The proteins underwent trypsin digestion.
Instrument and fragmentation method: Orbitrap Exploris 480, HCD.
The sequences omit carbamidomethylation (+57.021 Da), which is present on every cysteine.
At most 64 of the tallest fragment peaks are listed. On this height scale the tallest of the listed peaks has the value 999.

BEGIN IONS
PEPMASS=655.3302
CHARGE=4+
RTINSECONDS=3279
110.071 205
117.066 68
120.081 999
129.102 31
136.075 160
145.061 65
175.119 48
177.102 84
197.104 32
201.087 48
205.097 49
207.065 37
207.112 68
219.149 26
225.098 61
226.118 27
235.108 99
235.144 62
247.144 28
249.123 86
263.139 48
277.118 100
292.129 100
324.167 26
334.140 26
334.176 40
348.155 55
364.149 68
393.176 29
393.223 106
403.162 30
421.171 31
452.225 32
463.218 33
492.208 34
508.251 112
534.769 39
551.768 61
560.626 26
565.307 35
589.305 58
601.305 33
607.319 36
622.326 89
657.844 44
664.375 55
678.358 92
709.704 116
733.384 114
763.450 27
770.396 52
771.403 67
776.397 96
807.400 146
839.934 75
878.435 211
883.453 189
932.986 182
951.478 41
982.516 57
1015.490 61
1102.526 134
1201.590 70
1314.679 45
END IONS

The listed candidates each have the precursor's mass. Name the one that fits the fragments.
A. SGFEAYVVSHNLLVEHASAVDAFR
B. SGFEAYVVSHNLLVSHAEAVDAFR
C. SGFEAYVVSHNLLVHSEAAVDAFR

SGFEAYVVSHNLLVSHAEAVDAFR, listed as B. The number of matched b and y ions is 25 for A, 28 for B and 26 for C.

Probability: 99%
Explained peaks: y1 at 175.119 | y3 at 393.223 | y4 at 508.251 | y5 at 607.319 | y6 at 678.358 | y7 at 807.400 | y8 at 878.435 | y9 at 1015.490 | y10 at 1102.526 | y10^2 at 551.768 | y11 at 1201.590 | y11^2 at 601.305 | y12 at 1314.679 | y12^2 at 657.844 | y14^2 at 771.403 | y15^2 at 839.934 | y16^2 at 883.453 | y16^3 at 589.305 | y17^2 at 932.986 | y17^3 at 622.326 | y18^2 at 982.516 | y19^3 at 709.704 | y20^3 at 733.384 | y21^3 at 776.397 | b2 at 145.061 | b3 at 292.129 | b4 at 421.171 | b5 at 492.208 | b4-18 at 403.162 | a2 at 117.066 | a4 at 393.176 | internal GF-28 at 177.102 | internal SH-28 at 197.104 | internal EA at 201.087 | internal GF at 205.097 | internal AY-28 at 207.112 | internal SH at 225.098 | internal AY at 235.108 | internal YV-28 at 235.144 | internal FE-28 at 249.123 | internal YV at 263.139 | internal FE at 277.118 | internal VSH at 324.167 | internal GFE at 334.140 | internal AYV at 334.176 | internal FEA at 348.155 | internal EAY at 364.149 | internal SHNL at 452.225 | internal EAYV at 463.218 | immonium H at 110.071 | immonium F at 120.081 | immonium Y at 136.075